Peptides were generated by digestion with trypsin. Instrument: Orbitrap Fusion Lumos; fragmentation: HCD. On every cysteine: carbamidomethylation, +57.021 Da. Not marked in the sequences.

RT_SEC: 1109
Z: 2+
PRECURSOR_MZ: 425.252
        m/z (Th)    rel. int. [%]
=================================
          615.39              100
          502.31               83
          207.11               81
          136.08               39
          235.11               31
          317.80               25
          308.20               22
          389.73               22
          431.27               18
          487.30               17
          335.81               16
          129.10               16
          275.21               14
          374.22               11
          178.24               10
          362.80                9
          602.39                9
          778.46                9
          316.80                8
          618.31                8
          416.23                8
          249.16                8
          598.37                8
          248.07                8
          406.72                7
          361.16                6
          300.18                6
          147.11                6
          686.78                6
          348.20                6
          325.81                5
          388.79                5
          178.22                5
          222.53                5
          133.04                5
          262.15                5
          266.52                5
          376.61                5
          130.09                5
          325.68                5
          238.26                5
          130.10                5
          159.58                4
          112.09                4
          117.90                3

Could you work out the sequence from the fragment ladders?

Since the precursor at m/z 425.252 has charge 2+, its neutral mass is 848.489 Da.

From the C-terminus, the y series, with water plus one proton (19.018) as its origin:
y1 147.11: +128.09 = K
y3 431.27: +284.16 = possibly Q + R (order not shown)
y4 502.31: +71.04 = A
y5 615.39: +113.08 = L/I
y6 778.46: +163.07 = Y
What is left from the last y ion to MH+: 71.04 = A

In the b series, reading runs from the N-terminus and begins at a proton (1.007):
b2 235.11: +234.10 = possibly A + Y, or F + S, or H + P (order not shown)
b3 348.20: +113.09 = L/I

These singly charged ions give only part of the sequence: AYLA[284.16]K. I and L are not distinguished.

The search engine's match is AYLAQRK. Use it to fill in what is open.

284.16 = QR (calculated 284.160)
Whole peptide: calculated 848.487 Da, measured 848.489.

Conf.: firm, 99%
Ions assigned: 112.09: imm. R-NH3; 129.10: y1-H2O+; 130.09: y1-NH3+; 136.08: imm. Y; 147.11: y1+; 207.11: a2+; 235.11: b2+; 308.20: y5++; 348.20: b3+; 389.73: y6++; 431.27: y3+; 502.31: y4+; 598.37: y5-NH3+; 615.39: y5+; 778.46: y6+